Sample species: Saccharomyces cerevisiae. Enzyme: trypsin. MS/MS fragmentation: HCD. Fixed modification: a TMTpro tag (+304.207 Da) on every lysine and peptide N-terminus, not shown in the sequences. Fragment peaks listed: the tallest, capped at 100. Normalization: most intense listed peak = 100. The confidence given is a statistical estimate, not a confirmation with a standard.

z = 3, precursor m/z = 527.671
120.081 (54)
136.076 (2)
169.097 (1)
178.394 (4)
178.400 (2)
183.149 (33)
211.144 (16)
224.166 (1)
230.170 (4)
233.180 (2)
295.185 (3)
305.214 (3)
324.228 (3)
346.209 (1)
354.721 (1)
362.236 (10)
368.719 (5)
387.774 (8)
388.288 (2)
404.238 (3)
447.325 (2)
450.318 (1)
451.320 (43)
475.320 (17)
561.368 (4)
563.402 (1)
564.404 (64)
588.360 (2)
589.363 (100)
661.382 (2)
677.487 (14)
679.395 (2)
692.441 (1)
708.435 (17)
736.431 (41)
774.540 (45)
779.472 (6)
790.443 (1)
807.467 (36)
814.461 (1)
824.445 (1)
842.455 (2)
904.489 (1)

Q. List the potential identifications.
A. GINFAPILK - 0.99

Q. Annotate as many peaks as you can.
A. 120.081 imm(F), 169.097 int(AP), 183.149 int(PI-CO), 211.144 int(PI), 305.214 whole tag, 324.228 int(PIL), 362.236 b1, 387.774 y4++, 447.325 a2, 451.320 y1, 475.320 b2, 561.368 a3, 564.404 y2, 589.363 b3, 677.487 y3, 708.435 a4, 736.431 b4, 774.540 y4, 779.472 a5, 790.443 b5-NH3, 807.467 b5

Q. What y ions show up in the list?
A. y1, y2, y3 and y4.

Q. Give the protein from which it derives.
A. Transaminated amino acid decarboxylase (ARO10, Q06408), residues 373 to 381.